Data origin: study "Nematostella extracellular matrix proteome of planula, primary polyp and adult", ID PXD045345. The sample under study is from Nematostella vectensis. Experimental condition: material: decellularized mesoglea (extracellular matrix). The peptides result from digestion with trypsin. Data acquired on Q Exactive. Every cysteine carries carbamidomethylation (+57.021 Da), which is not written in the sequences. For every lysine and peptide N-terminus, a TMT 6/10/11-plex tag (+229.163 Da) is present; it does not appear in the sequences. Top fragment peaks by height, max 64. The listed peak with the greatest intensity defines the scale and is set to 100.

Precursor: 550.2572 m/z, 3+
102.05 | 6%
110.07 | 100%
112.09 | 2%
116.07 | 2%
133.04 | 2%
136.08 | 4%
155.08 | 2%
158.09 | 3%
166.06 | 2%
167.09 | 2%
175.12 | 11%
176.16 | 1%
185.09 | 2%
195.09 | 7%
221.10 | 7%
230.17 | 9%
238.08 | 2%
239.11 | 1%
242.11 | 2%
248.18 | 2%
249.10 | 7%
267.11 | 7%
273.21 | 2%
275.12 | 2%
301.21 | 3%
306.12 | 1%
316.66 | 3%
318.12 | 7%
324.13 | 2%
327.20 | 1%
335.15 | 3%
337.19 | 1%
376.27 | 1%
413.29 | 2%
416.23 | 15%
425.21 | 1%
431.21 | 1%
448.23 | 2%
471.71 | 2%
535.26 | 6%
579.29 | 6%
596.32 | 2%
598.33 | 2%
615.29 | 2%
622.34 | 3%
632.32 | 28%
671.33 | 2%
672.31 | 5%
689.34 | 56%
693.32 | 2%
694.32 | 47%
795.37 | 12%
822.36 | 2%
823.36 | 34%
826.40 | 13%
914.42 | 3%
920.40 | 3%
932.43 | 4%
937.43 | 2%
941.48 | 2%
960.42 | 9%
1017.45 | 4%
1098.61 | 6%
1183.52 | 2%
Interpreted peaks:
- imm. E, 102.05
- imm. H, 110.07
- imm. R-NH3, 112.09
- imm. C(cam), 133.04
- imm. Y, 136.08
- int. GP, 155.08
- y1-NH3, 158.09
- int. HG-CO, 167.09
- y1, 175.12
- int. PS, 185.09
- int. HG, 195.09
- cleaved tag, 230.17
- int. EH-CO, 239.11
- int. GPS, 242.11
- int. EH-H2O, 249.10
- int. EH, 267.11
- a1, 273.21
- b1, 301.21
- int. EHG-H2O, 306.12
- y5++, 316.66
- y2-NH3, 318.12
- int. EHG, 324.13
- y2, 335.15
- b2, 416.23
- y3-NH3, 431.21
- y3, 448.23
- b6-H2O++, 471.71
- y4, 535.26
- b3, 579.29
- y5-NH3, 615.29
- y5, 632.32
- y6-H2O, 671.33
- y6-NH3, 672.31
- y6, 689.34
- b4, 694.32
- a5, 795.37
- b5, 823.36
- y7, 826.40
- a6, 932.43
- y8-H2O, 937.43
- b6, 960.42
- b7, 1017.45
- b9-H2O, 1183.52
Possible sequences:
  ADYDEHGPSICR: 99%
Elemental formula: C66[13C]4H106N19[15N]O24S
Monoisotopic mass: 1647.7514 Da
Mass error: -1.0 ppm
Matched intensity: 90%
Backbone bonds with an ion: 11 of 11
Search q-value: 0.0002
Protein match: Actin-related protein 3 (NEMVEDRAFT_v1g165941, A7S3B3)
Species: Nematostella vectensis
Measured neutral mass: 1647.750 Da
Order not shown by the fragments: none